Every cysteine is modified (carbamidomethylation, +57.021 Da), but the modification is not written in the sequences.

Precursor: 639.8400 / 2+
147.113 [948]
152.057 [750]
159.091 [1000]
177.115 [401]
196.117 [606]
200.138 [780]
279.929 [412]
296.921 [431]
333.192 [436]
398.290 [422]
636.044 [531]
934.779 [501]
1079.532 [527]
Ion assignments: y1 +K at 147.113; y2 +W at 333.192; y8 at 1079.532; b2 +AK at 200.138; immonium W at 159.091
Best candidate: AKEELFDLWK [90%]
Mods: none
Formula: C61H91N13O17
Precursor error: -0.1 ppm
Share of listed intensity explained: 48%
Backbone bonds with an ion: 3 of 9
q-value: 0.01
Species: Caenorhabditis elegans
Residues whose order the peaks leave open: A1-K2, E3-L8

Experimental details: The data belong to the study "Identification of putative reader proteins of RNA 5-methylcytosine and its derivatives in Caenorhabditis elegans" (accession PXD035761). Sampled organism(s): Caenorhabditis elegans. RNA pulldown study to find proteins that read 5-methylcytosine (m5C) and its oxidised derivatives (hm5C, hm5Cm, f5C) in C. elegans. Biotinylated RNA baits carrying modified cytosines in single-strand, double-strand and loop contexts were incubated with whole-worm lysates from gravid adults, with beads-only and unmodified-C baits as controls, in biological triplicate. Experimental condition: material: whole worm lysate, RNA bait pulldown; time: gravid adult; medium: NGM plates with E. coli HB101. Digestion protease: trypsin. Instrument | Q Exactive. Fragments with a clear isotope pattern were recalculated as singly charged ions.